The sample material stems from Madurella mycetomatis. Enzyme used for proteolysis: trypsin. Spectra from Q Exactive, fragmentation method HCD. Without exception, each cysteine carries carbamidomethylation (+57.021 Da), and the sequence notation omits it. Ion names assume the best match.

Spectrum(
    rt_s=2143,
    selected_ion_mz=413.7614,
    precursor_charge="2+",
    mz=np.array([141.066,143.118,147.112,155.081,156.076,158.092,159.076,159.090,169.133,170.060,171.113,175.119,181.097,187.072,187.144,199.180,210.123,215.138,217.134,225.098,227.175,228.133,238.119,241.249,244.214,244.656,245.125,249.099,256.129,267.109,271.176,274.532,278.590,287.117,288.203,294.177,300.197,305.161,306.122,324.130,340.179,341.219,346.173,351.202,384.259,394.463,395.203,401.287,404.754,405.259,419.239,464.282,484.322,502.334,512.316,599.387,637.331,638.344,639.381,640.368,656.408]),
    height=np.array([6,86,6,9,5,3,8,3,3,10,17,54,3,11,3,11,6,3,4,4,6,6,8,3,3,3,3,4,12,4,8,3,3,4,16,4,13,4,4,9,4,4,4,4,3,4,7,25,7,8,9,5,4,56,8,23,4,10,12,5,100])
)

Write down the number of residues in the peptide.
A total of 8 residues.

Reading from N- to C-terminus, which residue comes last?
R = arginine.

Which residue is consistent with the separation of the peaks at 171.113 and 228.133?
The gap amounts to 57.020; the matching residue is glycine (G) at residue mass 57.021.

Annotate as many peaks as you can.
ion	m/z
a_2	143.118
int GP	155.081
y_1-NH3	158.092
b_2	171.113
y_1	175.119
int TL-CO	187.144
int LL-CO	199.180
b_3-H2O	210.123
int TL	215.138
int LL	227.175
b_3	228.133
int GPT-H2O	238.119
int GPT	256.129
y_2-NH3	271.176
y_2	288.203
y_5^2	300.197
y_3-NH3	384.259
y_3	401.287
p-H2O^2	404.754
y_4-H2O	484.322
y_4	502.334
y_5	599.387
y_6-NH3	639.381
y_6	656.408

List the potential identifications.
GIGPTLLR (confident, 99%)

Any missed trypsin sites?
No site was missed.

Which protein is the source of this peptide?
Carrier protein YMC1, mitochondrial (MMYC01_205735, A0A175W0M9), residues 277 to 284.

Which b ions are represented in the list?
b2 and b3.

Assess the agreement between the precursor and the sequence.
The computed m/z is 413.7609; the error is therefore +1.2 ppm.